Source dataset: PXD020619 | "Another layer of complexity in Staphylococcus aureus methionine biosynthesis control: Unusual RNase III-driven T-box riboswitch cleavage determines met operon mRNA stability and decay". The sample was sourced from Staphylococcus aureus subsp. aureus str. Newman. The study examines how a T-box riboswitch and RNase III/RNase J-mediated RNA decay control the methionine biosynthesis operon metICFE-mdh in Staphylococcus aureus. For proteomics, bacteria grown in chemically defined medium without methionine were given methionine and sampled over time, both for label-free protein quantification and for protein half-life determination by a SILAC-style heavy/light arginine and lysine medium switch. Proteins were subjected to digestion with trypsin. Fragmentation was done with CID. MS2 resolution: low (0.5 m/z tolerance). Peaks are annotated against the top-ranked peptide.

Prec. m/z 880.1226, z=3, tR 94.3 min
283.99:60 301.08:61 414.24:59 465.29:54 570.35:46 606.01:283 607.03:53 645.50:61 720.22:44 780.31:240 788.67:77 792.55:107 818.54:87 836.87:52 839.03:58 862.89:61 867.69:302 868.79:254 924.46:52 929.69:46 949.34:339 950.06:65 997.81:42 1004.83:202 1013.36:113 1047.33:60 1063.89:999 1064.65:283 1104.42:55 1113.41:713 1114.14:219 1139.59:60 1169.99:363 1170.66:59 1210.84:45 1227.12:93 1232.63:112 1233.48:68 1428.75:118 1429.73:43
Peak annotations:
- 645.50: y5
- 792.55: y6 +F
- 929.69: y7 +H
- 465.29: y7++
- 1139.59: y9 +PI
- 570.35: y9++
- 1210.84: y10 +A
- 606.01: y10++
- 720.22: y12++ +ID
- 788.67: y13++ +H
- 839.03: y14++ +T
- 867.69: y15++ +G
- 949.34: y16++ +Y
- 1013.36: y17++ +Q
- 1063.89: y18++ +T
- 1113.41: y19++ +V
- 1169.99: y20++ +I
- 1227.12: y21++ +N
- 818.54: y21+++
- 301.08: b2 +WN
- 414.24: b3 +I
- 1428.75: b12
- 997.81: b17++
- 1047.33: b18++ +V
- 1232.63: b21++ +ENK
- 780.31: y20+++ or y13-NH3++
- 1429.73: b12 isotope
Proposed sequence: WNIVTQYGTHIDAPIHFVENKR
Estimated confidence: firm, 99%
Alternatives: nothing close
Formula: C121H180N34O33; Monoisotopic mass: 2637.3452 Da; Share of listed intensity explained: 76%; Bonds covered: 17 of 21; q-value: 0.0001; Protein's organism: Staphylococcus aureus